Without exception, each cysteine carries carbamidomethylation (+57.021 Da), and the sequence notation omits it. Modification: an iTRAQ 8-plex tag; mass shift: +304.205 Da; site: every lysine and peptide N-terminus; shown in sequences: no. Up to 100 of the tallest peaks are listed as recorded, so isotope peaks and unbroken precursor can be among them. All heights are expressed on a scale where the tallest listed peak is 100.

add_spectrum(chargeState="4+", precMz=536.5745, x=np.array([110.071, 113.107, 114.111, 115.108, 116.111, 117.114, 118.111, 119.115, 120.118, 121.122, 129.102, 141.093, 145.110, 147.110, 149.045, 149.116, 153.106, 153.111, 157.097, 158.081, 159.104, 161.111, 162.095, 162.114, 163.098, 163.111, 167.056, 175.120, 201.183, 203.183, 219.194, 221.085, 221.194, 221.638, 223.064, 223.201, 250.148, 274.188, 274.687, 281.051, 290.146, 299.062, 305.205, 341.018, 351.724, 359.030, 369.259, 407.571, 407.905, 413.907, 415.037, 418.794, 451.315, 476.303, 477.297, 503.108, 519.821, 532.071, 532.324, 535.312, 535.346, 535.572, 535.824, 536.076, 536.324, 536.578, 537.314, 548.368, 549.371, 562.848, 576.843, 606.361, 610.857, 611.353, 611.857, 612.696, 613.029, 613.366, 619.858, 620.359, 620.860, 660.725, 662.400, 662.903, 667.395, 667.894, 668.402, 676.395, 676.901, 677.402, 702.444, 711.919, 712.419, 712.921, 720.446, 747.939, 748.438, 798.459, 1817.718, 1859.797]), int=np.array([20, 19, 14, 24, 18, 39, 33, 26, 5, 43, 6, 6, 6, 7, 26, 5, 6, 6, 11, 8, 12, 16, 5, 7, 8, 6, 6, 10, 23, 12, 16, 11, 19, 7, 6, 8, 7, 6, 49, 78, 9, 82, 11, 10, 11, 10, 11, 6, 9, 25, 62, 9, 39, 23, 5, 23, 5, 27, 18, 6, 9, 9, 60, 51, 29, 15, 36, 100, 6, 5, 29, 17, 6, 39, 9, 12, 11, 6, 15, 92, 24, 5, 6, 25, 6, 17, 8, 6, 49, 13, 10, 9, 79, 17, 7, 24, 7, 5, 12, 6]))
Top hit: KVDSNSLAATPK - almost certain, 99%
Modifications: only the fixed ones
Calculated monoisotopic mass: 2142.2776 Da
Mass error: -4.1 ppm
Intensity explained: 50%
Backbone bonds with an ion: 11 of 11
Neutral mass: 2142.269 Da
Fragment matches: [(548.368, "y2"), (620.359, "b6²⁺"), (712.419, "b8²⁺"), (274.687, "y2²⁺"), (676.901, "b7²⁺"), (121.122, "tag reporter"), (117.114, "tag reporter"), (451.315, "y1"), (611.353, "b6-H2O²⁺"), (118.111, "tag reporter"), (576.843, "b5²⁺"), (532.071, "precursor-H2O⁴⁺"), (119.115, "tag reporter"), (115.108, "tag reporter"), (620.860, "b6²⁺ isotope"), (747.939, "b9²⁺"), (476.303, "b3²⁺"), (113.107, "tag reporter"), (532.324, "precursor-NH3⁴⁺"), (116.111, "tag reporter"), (712.921, "b8²⁺ isotope"), (667.894, "b7-H2O²⁺"), (536.578, "precursor⁴⁺"), (114.111, "tag reporter"), (677.402, "b7²⁺ isotope"), (369.259, "b1²⁺"), (351.724, "y4-H2O²⁺"), (702.444, "y4-H2O"), (418.794, "b2²⁺"), (611.857, "b6-H2O²⁺ isotope"), (668.402, "b7-H2O²⁺ isotope"), (748.438, "b9²⁺ isotope"), (720.446, "y4"), (549.371, "y2 isotope"), (798.459, "b10²⁺"), (519.821, "b4²⁺"), (120.118, "tag reporter")]

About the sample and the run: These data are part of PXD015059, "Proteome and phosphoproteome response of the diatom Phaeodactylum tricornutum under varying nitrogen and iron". The sample is from Phaeodactylum tricornutum. Experimental condition: material: cells; fraction: fraction 3. Mass spectrometer used: LTQ Orbitrap Velos.